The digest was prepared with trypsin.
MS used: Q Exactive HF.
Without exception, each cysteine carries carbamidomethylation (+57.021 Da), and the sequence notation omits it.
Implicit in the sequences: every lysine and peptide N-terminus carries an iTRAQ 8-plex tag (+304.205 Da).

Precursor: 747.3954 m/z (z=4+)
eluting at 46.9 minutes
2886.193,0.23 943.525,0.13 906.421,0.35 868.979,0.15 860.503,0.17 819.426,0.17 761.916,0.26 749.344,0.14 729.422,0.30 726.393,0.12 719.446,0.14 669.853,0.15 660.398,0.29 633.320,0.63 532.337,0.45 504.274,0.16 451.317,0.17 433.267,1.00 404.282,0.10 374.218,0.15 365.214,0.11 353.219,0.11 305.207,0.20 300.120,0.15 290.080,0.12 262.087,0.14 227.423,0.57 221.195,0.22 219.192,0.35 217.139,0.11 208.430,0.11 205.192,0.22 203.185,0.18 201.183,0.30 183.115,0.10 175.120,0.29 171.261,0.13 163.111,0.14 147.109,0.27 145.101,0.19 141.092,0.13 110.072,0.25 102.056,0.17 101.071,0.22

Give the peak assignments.
175.120 (y1); 504.274 (y4); 633.320 (y5); 906.421 (y8); 669.853 (y9++); 726.393 (y10++); 761.916 (y11++); 819.426 (y12++); 868.979 (y13++); 433.267 (b1); 532.337 (b2); 660.398 (b3); 860.503 (b5); 729.422 (b4-H2O); 290.080 (int. CE); 101.071 (imm Q); 102.056 (imm E)

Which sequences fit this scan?
QVQSLTCEVDALKGTN[Deamidated]ESLER
Estimated probability: 98%
Not ruled out: -

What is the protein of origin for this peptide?
Vimentin (VIM, A0A8C2RX05), residues 447 to 467.

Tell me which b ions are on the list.
b1, b2, b3 and b5.

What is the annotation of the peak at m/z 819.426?
The peak at m/z 819.426 comes from y12++, that is, the last 12 residues (DALKGTNESLER), charge 2+.

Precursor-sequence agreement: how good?
With a calculated m/z of 747.3957, the error comes to -0.4 ppm.